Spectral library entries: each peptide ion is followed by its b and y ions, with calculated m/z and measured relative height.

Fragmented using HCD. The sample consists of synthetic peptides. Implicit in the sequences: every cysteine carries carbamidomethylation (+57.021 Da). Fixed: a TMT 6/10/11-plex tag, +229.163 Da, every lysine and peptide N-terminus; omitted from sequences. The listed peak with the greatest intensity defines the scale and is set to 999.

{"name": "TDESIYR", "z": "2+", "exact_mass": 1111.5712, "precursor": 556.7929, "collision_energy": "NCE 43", "productMz": [782.368, 775.404, 667.341, 662.319, 575.287, 538.298, 451.266, 446.245, 338.182, 331.218, 175.119], "int": [70, 30, 240, 260, 300, 140, 10, 380, 80, 90, 999], "ion": ["y6", "b5", "y5", "b4", "b3", "y4", "y3", "b2", "y2", "b1", "y1"]}

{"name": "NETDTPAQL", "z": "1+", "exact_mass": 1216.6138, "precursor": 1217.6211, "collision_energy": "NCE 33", "productMz": [1086.526, 958.468, 887.431, 790.378, 745.373, 689.330, 574.303, 529.298, 473.256, 428.250, 344.213, 331.198, 260.160], "int": [140, 140, 40, 539, 10, 999, 110, 30, 210, 90, 120, 10, 30], "ion": ["b8", "b7", "b6", "b5", "y7", "b4", "b3", "y5", "b2", "y4", "b1", "y3", "y2"]}

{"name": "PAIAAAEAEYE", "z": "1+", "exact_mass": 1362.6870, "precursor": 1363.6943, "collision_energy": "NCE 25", "productMz": [1216.641, 1053.578, 924.535, 853.498, 782.320, 724.456, 653.418, 582.381, 511.344, 398.260], "int": [509, 999, 629, 849, 10, 589, 629, 549, 559, 220], "ion": ["b10", "b9", "b8", "b7", "y7", "b6", "b5", "b4", "b3", "b2"]}

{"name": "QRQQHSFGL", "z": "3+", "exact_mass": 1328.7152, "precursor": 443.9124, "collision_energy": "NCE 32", "productMz": [770.447, 642.388, 599.818, 571.307, 514.330, 497.773, 454.257, 385.727, 358.229, 336.192, 321.698, 257.669, 189.123, 132.102, 120.081], "int": [60, 20, 380, 210, 30, 999, 959, 270, 30, 40, 40, 40, 350, 420, 899], "ion": ["b4", "b3", "b8++", "b7++", "b2", "b6++", "b5++", "b4++", "b1", "y3", "b3++", "b2++", "y2", "y1", "imm(F)"]}

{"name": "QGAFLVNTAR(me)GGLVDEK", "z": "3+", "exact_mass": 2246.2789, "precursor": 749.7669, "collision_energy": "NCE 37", "productMz": [1131.636, 1060.599, 959.551, 946.541, 945.536, 936.512, 917.025, 889.519, 881.507, 871.991, 845.508, 832.498, 814.478, 807.972, 764.943, 751.430, 746.440, 719.414, 708.401, 701.896, 679.891, 651.380, 644.875, 633.356, 620.345, 594.351, 558.832, 505.318, 486.287, 416.753, 415.250, 376.276, 358.229, 120.081], "int": [70, 60, 100, 460, 370, 70, 50, 80, 80, 450, 230, 60, 30, 70, 40, 100, 430, 190, 20, 40, 80, 70, 150, 370, 270, 80, 20, 999, 310, 80, 170, 450, 599, 80], "ion": ["b9", "b8", "b7", "y7", "y16++", "b16++", "y15++", "y6", "y14++", "b15++", "b6", "y5", "b14++", "y13++", "b13++", "y12++", "b5", "y4", "b12++", "y11++", "b11++", "b10++", "y10++", "b4", "y3", "y9++", "y8++", "y2", "b3", "y5++", "b2", "y1", "b1", "imm(F)"]}

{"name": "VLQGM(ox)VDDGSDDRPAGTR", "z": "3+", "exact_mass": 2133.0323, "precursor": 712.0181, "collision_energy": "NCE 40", "productMz": [1146.513, 1031.486, 988.534, 774.438, 772.406, 680.808, 657.379, 631.274, 627.403, 573.760, 570.381, 516.247, 501.278, 487.736, 444.220, 442.323, 404.225, 386.707, 333.188, 329.239, 329.193, 276.167, 251.143, 175.119], "int": [20, 50, 10, 60, 80, 60, 130, 40, 569, 390, 360, 929, 999, 30, 90, 539, 100, 899, 90, 719, 889, 40, 90, 470], "ion": ["y11", "y10", "b7", "b5", "y7", "y13++", "y6", "y12++", "b4", "y11++", "b3", "y10++", "y5", "y9++", "y8++", "b2", "y4", "y7++", "y3", "b1", "y6++", "y2", "y5++", "y1"]}